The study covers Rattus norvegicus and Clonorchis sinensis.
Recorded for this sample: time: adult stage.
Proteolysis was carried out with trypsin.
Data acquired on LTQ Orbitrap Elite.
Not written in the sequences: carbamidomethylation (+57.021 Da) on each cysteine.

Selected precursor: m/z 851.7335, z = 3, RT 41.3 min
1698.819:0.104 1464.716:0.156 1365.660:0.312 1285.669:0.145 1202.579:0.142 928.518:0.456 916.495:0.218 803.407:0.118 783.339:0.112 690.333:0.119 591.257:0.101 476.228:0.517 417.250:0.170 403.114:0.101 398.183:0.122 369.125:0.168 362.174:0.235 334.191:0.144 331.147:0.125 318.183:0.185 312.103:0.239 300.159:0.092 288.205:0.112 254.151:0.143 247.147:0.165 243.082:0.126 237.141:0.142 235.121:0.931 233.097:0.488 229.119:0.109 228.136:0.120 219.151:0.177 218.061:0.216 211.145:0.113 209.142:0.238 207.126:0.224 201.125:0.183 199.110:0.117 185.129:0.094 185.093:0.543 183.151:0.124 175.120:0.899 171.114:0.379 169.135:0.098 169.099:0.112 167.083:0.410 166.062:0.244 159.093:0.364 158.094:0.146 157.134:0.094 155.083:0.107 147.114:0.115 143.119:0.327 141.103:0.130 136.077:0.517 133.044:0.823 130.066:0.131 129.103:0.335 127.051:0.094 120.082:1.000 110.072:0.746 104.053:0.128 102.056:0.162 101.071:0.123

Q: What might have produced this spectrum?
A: EMCGLTYPHVYGNDLLVDWDR
Match confidence: 0.99

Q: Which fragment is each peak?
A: a1 at 102.056, imm(M) at 104.053, imm(H) at 110.072, imm(C(cam)) at 133.044, imm(Y) at 136.077, y1-NH3 at 158.094, imm(W) at 159.093, y1 at 175.120, a2 at 233.097, b2-H2O at 243.082, internal CGL at 331.147, internal PHV at 334.191, internal TYP at 362.174, internal YPH at 398.183, b3-H2O at 403.114, y3 at 476.228, y4 at 591.257, y5 at 690.333, y6 at 803.407, y7 at 916.495, y10 at 1202.579, y11 at 1365.660, y12 at 1464.716, y14 at 1698.819